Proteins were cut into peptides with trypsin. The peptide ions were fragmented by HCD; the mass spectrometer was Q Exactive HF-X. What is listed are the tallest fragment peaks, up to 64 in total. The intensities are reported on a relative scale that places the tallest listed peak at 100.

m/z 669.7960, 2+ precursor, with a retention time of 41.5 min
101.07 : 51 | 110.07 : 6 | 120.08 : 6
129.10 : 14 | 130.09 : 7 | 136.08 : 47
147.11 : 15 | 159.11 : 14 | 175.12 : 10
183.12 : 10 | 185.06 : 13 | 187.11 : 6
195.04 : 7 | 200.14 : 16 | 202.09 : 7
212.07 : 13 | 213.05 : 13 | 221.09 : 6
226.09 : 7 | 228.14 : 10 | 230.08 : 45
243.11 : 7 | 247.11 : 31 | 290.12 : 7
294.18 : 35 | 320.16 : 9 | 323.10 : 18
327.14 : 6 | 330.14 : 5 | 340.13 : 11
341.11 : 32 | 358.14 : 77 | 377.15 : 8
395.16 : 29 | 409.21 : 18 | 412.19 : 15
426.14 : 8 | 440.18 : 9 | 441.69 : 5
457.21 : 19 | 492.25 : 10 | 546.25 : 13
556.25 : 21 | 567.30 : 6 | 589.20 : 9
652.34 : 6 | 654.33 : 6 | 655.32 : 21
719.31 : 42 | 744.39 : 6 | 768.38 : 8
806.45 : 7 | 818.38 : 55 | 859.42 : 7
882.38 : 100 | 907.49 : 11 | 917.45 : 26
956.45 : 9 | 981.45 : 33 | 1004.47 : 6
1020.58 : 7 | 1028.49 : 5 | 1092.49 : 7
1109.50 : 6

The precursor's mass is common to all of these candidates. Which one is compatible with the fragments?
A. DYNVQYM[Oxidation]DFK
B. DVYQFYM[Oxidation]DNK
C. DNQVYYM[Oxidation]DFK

C, that is, DNQVYYM[Oxidation]DFK. Count the b and y ions that match: 5 for A, 1 for B and 12 for C.

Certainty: 99%
Ion assignments: {"101.07": "imm(Q)", "120.08": "imm(F)", "129.10": "y1-18", "130.09": "y1-17", "136.08": "imm(Y)", "147.11": "y1", "200.14": "internal QV-28", "202.09": "a2", "212.07": "b2-18", "213.05": "b2-17", "228.14": "internal QV", "230.08": "b2", "243.11": "internal NQ", "294.18": "y2", "327.14": "internal YY", "330.14": "a3", "340.13": "b3-18", "341.11": "b3-17", "358.14": "b3", "409.21": "y3", "426.14": "internal YM[Oxidation]D", "440.18": "b4-17", "441.69": "y6^2+", "457.21": "b4", "492.25": "y4-64", "546.25": "y8-18^2+", "556.25": "y4", "589.20": "internal YYM[Oxidation]D", "655.32": "y5-64", "719.31": "y5", "818.38": "y6-64", "882.38": "y6", "917.45": "y7-64", "981.45": "y7", "1092.49": "y8-17", "1109.50": "y8"}